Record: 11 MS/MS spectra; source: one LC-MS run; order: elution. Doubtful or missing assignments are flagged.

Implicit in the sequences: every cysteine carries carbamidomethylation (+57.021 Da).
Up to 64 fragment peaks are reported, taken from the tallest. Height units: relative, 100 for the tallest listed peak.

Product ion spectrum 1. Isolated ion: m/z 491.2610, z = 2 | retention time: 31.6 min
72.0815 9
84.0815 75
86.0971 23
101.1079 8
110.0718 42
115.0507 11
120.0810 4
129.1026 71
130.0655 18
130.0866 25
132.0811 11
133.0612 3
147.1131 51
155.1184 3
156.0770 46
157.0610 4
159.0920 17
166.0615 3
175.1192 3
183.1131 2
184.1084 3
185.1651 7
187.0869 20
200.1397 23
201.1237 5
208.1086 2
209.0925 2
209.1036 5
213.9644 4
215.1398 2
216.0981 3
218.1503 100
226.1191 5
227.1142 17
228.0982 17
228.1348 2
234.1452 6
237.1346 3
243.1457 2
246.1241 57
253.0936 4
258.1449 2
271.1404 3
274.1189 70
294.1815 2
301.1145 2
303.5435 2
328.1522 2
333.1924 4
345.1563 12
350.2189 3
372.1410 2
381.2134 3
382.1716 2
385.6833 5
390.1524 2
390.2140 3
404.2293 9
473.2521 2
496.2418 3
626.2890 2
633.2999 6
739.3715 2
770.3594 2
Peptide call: KNIENGVAH
Conf.: 0.50
Other candidates: anything else, probability 0.50
Neutral mass: 980.507 Da
Fragment assignments: 72.0815 (Imm-V); 84.0815 (Imm-K-NH3); 86.0971 (Imm-L/I); 101.1079 (a1); 110.0718 (Imm-H); 156.0770 (y1); 209.1036 (y2-H2O); 226.1191 (b2-NH3); 227.1142 (y2); 243.1457 (b2); 626.2890 (y6); 739.3715 (y7)

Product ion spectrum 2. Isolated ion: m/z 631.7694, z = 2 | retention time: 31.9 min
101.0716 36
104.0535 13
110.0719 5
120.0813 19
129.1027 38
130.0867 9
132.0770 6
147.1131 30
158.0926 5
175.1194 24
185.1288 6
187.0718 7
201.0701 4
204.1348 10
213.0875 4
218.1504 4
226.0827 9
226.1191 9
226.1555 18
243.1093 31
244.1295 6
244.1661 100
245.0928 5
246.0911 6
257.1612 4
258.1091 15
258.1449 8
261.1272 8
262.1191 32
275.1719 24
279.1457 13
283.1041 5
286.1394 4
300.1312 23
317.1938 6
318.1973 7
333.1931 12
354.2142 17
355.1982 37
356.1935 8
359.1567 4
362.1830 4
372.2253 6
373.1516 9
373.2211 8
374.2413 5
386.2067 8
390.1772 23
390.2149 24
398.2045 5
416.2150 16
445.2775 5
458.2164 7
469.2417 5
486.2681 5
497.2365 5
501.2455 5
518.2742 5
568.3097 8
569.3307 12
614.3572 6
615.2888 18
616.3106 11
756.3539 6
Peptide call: MNSSSPENPN(deam)GK
Conf.: 0.75
Other candidates: anything else, probability 0.25
Neutral mass: 1261.524 Da
Fragment assignments: 104.0535 (Imm-M); 129.1027 (y1-H2O); 130.0867 (y1-NH3); 147.1131 (y1); 204.1348 (y2); 246.0911 (b2); 398.2045 (y4-H2O); 416.2150 (y4); 756.3539 (y7)

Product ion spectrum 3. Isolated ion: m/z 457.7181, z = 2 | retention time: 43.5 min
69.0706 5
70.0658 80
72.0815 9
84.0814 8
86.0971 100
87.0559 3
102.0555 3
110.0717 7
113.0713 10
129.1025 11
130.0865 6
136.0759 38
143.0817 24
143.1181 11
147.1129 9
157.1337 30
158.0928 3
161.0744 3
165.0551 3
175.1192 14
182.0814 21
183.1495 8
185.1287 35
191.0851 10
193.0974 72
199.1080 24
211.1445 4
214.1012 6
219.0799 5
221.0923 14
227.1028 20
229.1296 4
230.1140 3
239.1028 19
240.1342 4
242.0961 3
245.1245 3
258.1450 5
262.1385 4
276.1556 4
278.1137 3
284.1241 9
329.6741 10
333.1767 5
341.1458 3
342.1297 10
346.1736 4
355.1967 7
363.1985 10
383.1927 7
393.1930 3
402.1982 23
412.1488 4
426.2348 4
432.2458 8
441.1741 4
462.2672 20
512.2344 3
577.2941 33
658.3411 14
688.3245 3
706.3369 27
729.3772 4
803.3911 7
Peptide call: not identified
Neutral mass: 913.422 Da

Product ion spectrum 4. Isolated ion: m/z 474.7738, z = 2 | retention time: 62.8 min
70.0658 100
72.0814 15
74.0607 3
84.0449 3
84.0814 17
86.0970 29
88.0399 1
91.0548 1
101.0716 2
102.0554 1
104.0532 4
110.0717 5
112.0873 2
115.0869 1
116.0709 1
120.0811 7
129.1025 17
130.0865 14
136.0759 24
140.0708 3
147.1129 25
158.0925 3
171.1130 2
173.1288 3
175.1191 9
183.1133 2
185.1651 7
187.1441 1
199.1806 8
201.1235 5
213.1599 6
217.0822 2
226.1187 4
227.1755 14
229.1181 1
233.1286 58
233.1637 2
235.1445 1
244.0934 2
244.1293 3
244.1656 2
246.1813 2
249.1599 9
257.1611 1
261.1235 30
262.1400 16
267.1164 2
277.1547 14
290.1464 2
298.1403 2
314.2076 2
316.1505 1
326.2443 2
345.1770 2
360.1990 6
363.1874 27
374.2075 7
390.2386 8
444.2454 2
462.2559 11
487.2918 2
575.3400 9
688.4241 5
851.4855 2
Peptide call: PYILVTDK
Conf.: 0.99
Elemental formula: C45H73N9O13
Mass error: +0.3 ppm
Neutral mass: 947.533 Da
Fragment assignments: 70.0658 (Imm-P); 72.0814 (Imm-V); 74.0607 (Imm-T); 84.0814 (Imm-K-NH3); 86.0970 (Imm-L/I); 88.0399 (Imm-D); 129.1025 (y1-H2O); 130.0865 (y1-NH3); 136.0759 (Imm-Y); 147.1129 (y1); 173.1288 (VT-CO internal); 183.1133 (VT-H2O internal); 185.1651 (LV-CO internal); 199.1806 (IL-CO internal); 201.1235 (VT internal); 213.1599 (LV internal); 217.0822 (TD internal); 227.1755 (IL internal); 233.1286 (a2); 244.1293 (y2-H2O); 249.1599 (YI-CO internal); 261.1235 (b2); 262.1400 (y2); 277.1547 (YI internal); 298.1403 (VTD-H2O internal); 314.2076 (LVT internal); 316.1505 (VTD internal); 326.2443 (ILV internal); 345.1770 (y3-H2O); 363.1874 (y3); 374.2075 (b3); 390.2386 (YIL internal); 444.2454 (y4-H2O); 462.2559 (y4); 487.2918 (b4); 575.3400 (y5); 688.4241 (y6); 851.4855 (y7)

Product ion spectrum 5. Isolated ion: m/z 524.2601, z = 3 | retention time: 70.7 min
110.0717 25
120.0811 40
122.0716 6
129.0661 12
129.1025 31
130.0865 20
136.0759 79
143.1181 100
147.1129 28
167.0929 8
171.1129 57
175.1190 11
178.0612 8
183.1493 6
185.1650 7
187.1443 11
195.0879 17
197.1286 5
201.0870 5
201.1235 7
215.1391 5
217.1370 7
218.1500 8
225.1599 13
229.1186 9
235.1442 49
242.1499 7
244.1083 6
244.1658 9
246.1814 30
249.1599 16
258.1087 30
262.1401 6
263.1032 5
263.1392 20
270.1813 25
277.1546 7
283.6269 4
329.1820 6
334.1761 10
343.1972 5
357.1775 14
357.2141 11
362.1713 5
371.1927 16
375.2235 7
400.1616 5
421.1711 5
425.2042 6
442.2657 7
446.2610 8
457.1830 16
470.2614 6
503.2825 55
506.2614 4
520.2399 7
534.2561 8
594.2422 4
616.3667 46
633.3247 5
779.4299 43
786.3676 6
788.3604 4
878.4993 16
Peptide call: GHFDHFGDVVELAK
Conf.: 0.85
Other candidates: anything else, probability 0.15
Elemental formula: C72H103N19O21
Mass error: +0.6 ppm
Source protein: UPF0173 metal-dependent hydrolase SAV1707 (SAV1707, P67325)
Organism: Staphylococcus aureus
Neutral mass: 1569.758 Da
Fragment assignments: 110.0717 (Imm-H); 120.0811 (Imm-F); 129.1025 (y1-H2O); 130.0865 (y1-NH3); 147.1129 (y1); 167.0929 (a2); 195.0879 (b2); 201.1235 (y2-NH3); 218.1500 (y2); 442.2657 (y4-H2O); 457.1830 (b4); 594.2422 (b5)

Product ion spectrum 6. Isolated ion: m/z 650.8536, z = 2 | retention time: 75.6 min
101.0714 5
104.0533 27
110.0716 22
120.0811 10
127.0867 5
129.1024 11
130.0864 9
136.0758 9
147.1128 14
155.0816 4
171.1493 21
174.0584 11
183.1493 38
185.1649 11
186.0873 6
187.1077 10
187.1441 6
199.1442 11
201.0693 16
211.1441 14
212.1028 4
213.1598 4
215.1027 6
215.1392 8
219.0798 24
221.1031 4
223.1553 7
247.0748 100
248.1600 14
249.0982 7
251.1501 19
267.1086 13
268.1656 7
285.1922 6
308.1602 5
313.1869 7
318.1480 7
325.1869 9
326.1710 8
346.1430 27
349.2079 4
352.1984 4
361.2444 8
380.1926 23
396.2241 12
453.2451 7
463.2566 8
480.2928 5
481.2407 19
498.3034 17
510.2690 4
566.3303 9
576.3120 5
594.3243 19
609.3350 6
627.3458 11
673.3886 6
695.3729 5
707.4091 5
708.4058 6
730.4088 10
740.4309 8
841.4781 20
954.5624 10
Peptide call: MDVLTIEHLTK selected as M+1
Conf.: 0.99
Elemental formula: C57H98N14O18S
Neutral mass: 1299.693 Da (M+1 peak)
Fragment assignments: 104.0533 (Imm-M); 110.0716 (Imm-H); 129.1024 (y1-H2O); 130.0864 (y1-NH3); 147.1128 (y1); 185.1649 (VL-CO internal); 187.1077 (DV-CO internal); 187.1441 (LT-CO internal); 213.1598 (VL internal); 215.1027 (DV internal); 215.1392 (LT internal); 219.0798 (a2); 223.1553 (HL-CO internal); 247.0748 (b2); 248.1600 (y2); 249.0982 (EH-H2O internal); 251.1501 (HL internal); 267.1086 (EH internal); 318.1480 (a3); 346.1430 (b3); 352.1984 (HLT internal); 361.2444 (y3); 380.1926 (IEH internal); 480.2928 (y4-H2O); 481.2407 (TIEH internal); 498.3034 (y4); 609.3350 (y5-H2O); 627.3458 (y5); 740.4309 (y6); 841.4781 (y7); 954.5624 (y8)

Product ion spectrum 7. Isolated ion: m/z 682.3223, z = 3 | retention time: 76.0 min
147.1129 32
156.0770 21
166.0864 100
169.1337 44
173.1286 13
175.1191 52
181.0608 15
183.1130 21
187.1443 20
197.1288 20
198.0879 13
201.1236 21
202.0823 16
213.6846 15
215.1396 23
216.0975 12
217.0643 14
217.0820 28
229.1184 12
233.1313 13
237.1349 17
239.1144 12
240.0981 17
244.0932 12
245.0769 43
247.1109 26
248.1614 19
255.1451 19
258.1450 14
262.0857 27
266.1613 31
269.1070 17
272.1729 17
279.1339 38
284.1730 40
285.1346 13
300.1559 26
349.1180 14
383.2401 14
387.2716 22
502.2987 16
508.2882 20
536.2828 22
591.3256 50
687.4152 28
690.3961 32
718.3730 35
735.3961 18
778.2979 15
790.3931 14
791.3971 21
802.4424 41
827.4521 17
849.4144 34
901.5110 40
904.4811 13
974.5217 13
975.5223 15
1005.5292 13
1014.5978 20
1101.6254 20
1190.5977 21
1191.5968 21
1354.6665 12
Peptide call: VM(ox)ISN(deam)EYSEFHVGYVPR selected as M+1
Conf.: 0.85
Other candidates: anything else, probability 0.15
Elemental formula: C92H134N22O29S
Neutral mass: 2043.945 Da (M+1 peak)
Fragment assignments: 175.1191 (y1); 183.1130 (b2-CH4SO); 247.1109 (b2); 255.1451 (y2-NH3); 272.1729 (y2); 591.3256 (y5); 690.3961 (y6); 827.4521 (y7); 974.5217 (y8); 975.5223 (y8 isotope); 1190.5977 (y10); 1191.5968 (y10 isotope)

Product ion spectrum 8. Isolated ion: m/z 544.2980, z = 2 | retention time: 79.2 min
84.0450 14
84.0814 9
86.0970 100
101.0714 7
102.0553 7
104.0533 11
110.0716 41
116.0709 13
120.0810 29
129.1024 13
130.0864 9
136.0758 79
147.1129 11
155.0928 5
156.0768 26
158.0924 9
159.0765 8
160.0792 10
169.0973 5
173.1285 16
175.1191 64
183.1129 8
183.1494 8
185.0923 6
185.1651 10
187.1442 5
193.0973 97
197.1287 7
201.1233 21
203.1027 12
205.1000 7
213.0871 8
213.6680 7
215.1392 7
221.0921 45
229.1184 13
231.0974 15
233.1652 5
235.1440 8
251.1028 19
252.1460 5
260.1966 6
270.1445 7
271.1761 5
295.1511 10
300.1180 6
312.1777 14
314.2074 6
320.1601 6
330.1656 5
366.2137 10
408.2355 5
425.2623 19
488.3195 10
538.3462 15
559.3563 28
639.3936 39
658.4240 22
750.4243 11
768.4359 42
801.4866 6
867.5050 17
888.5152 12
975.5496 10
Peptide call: GYVETLLHR
Conf.: 0.99
Elemental formula: C49H78N14O14
Mass error: -0.7 ppm
Neutral mass: 1086.581 Da
Fragment assignments: 84.0450 (Imm-E-H2O); 86.0970 (Imm-L/I); 102.0553 (Imm-E); 110.0716 (Imm-H); 136.0758 (Imm-Y); 158.0924 (y1-NH3); 175.1191 (y1); 187.1442 (TL-CO internal); 193.0973 (a2); 197.1287 (TL-H2O internal); 201.1233 (VE-CO internal); 203.1027 (ET-CO internal); 213.0871 (ET-H2O internal); 215.1392 (TL internal); 221.0921 (b2); 229.1184 (VE internal); 231.0974 (ET internal); 295.1511 (y2-NH3); 312.1777 (y2); 320.1601 (b3); 330.1656 (VET internal); 408.2355 (y3-NH3); 425.2623 (y3); 538.3462 (y4); 639.3936 (y5); 750.4243 (y6-H2O); 768.4359 (y6); 867.5050 (y7)

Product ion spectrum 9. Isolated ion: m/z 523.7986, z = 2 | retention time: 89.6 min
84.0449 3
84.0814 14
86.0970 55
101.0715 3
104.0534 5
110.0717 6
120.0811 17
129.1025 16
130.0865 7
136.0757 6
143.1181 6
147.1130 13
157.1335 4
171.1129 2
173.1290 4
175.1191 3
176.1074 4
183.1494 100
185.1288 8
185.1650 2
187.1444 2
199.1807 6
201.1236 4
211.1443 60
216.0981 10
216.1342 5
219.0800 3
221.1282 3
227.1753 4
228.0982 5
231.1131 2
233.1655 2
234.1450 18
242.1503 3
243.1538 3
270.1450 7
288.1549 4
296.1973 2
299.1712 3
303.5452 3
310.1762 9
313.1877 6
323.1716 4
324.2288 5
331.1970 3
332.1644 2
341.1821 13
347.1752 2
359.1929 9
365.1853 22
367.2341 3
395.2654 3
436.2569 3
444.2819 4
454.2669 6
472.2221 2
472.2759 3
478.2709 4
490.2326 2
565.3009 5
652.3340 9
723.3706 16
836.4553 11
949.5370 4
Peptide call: PLIASSIMSK
Conf.: 0.99
Elemental formula: C46H83N11O14S
Mass error: -1.5 ppm
Source protein: Pyrimidine-nucleoside phosphorylase (pdp, Q99SC3)
Organism: Staphylococcus aureus
Neutral mass: 1045.583 Da
Fragment assignments: 84.0814 (Imm-K-NH3); 86.0970 (Imm-L/I); 104.0534 (Imm-M); 129.1025 (y1-H2O); 130.0865 (y1-NH3); 147.1130 (y1); 157.1335 (IA-CO internal); 173.1290 (SI-CO internal); 183.1494 (a2); 185.1288 (IA internal); 199.1807 (LI-CO internal); 201.1236 (SI internal); 211.1443 (b2); 216.1342 (y2-H2O); 219.0800 (MS internal); 227.1753 (LI internal); 234.1450 (y2); 270.1450 (SSI-H2O internal); 288.1549 (SSI internal); 324.2288 (b3); 332.1644 (SIM internal); 347.1752 (y3-H2O); 359.1929 (IASS internal); 365.1853 (y3); 395.2654 (b4); 478.2709 (y4); 565.3009 (y5); 652.3340 (y6); 723.3706 (y7); 836.4553 (y8); 949.5370 (y9)

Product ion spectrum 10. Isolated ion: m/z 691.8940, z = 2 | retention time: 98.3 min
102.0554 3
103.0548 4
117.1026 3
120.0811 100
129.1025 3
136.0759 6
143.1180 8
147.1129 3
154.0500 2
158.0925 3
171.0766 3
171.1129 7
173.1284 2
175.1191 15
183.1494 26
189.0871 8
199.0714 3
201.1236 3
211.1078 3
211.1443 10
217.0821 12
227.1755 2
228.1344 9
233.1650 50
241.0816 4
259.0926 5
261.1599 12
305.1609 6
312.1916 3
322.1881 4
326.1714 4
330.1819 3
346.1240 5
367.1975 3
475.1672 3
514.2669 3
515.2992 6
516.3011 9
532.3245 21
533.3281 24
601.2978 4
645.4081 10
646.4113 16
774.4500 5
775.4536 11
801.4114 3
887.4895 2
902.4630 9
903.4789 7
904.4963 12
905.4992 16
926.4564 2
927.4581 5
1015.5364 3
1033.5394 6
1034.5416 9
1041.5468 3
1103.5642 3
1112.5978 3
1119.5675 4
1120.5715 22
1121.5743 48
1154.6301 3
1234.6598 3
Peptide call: GLVPITSLSFGYK selected as M+1
Conf.: 0.90
Elemental formula: C66H104N14O18
Source protein: UPF0354 protein SAV1743 (SAV1743, Q99TC1)
Organism: Staphylococcus aureus
Neutral mass: 1381.773 Da (M+1 peak)
Fragment assignments: 120.0811 (Imm-F); 129.1025 (y1-H2O); 136.0759 (Imm-Y); 143.1180 (a2); 147.1129 (y1); 171.1129 (b2); 312.1916 (PIT internal); 367.1975 (y3); 514.2669 (y4); 601.2978 (y5); 801.4114 (y7); 902.4630 (y8); 1015.5364 (y9); 1112.5978 (y10)

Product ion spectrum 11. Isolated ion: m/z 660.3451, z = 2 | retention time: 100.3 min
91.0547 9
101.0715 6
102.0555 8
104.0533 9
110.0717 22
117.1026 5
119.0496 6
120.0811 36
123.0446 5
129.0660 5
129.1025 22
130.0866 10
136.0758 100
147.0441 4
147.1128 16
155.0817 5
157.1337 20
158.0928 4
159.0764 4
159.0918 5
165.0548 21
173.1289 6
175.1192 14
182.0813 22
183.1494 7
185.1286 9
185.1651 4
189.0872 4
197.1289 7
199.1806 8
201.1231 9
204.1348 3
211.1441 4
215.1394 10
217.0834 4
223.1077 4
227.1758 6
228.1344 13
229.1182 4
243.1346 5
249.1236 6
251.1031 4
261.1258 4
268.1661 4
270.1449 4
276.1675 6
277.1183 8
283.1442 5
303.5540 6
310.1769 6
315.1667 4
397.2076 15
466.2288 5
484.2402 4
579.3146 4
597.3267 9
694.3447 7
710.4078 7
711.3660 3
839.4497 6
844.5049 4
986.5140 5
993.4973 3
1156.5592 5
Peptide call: TDGPILNLASGVY
Conf.: 0.85
Other candidates: anything else, probability 0.15
Elemental formula: C59H94N14O20
Mass error: -0.9 ppm
Neutral mass: 1318.676 Da
Fragment assignments: 136.0758 (Imm-Y); 182.0813 (y1); 189.0872 (a2); 217.0834 (b2); 268.1661 (GPI internal); 315.1667 (ASGV internal); 466.2288 (b5-H2O); 484.2402 (b5); 579.3146 (b6-H2O); 597.3267 (b6); 694.3447 (b7-NH3); 711.3660 (b7)

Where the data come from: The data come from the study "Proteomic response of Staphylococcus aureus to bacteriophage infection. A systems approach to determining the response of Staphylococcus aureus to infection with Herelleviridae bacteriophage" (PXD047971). The sample was obtained from Staphylococcus aureus. The study asks how a phage-resistant clinical Staphylococcus aureus strain of sequence type 239 responds to infection with a Herelleviridae phage. Exponential cultures were either infected with phage vB_SauM-515A1 at MOI 10 or left uninfected for 30 min, in three biological replicates, and analysed by proteomics alongside transcriptomics. Sample details: strain: SA191REV (sequence type 239); material: cells; medium: LB. The protein sample was treated with trypsin for digestion. Instrument for these spectra: Q Exactive HF.